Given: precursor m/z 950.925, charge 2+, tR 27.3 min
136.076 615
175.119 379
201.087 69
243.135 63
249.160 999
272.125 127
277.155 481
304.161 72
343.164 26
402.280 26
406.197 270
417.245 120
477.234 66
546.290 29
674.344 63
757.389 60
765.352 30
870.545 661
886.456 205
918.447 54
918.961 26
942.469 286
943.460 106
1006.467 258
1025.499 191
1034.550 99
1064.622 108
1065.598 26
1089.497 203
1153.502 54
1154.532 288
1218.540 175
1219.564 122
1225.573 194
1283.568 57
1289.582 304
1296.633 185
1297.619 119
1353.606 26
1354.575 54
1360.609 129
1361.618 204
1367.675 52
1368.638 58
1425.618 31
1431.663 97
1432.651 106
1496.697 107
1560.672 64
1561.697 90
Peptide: YIEAAAEM(+15.99)GQM(+15.99)QELER
Confidence in the match: 99%
Monoisotopic mass: 1899.8343 Da
Intensity explained: 63%
Bonds covered: 10 of 15
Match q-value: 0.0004
Protein match: Clathrin heavy chain (LMXM_36_1630, E9AST4)
Residues: 747-762
Taxon: Leishmania mexicana
Precursor neutral mass: 1899.835 Da
Matched peaks:
136.076 615 Y immonium
175.119 379 y1
201.087 69 int(EA)
243.135 63 int(IE)
249.160 999 a2
272.125 127 int(EAA)
277.155 481 b2
304.161 72 y2
343.164 26 int(EAAA)
402.280 26 ?
406.197 270 b3
417.245 120 y3
477.234 66 b4
546.290 29 y4
674.344 63 y5
757.389 60 y6-64
765.352 30 ?
870.545 661 ?
886.456 205 ?
918.447 54 ?
918.961 26 ?
942.469 286 y8-64
943.460 106 ?
1006.467 258 y8
1025.499 191 ?
1034.550 99 ?
1064.622 108 ?
1065.598 26 ?
1089.497 203 y9-64
1153.502 54 y9
1154.532 288 ?
1218.540 175 y10-64
1219.564 122 ?
1225.573 194 ?
1283.568 57 ?
1289.582 304 y11-64
1296.633 185 ?
1297.619 119 ?
1353.606 26 ?
1354.575 54 ?
1360.609 129 y12-64
1361.618 204 y12-64+i
1367.675 52 ?
1368.638 58 ?
1425.618 31 ?
1431.663 97 y13-64
1432.651 106 ?
1496.697 107 ?
1560.672 64 ?
1561.697 90 ?

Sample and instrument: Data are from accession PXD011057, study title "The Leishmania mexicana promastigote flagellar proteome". In terms of species, the sample is from Leishmania mexicana MHOM/GT/2001/U1103. The study defines the protein composition of the Leishmania mexicana promastigote flagellum. Promastigotes were deflagellated by calcium shock and mechanical shearing; isolated flagella and deflagellated cell bodies were each split into detergent-soluble and detergent-insoluble fractions, and the four fractions were compared by label-free spectral index quantitation (SINQ) to find proteins enriched in each. Peptides were produced with trypsin as the protease. Spectra from Q Exactive.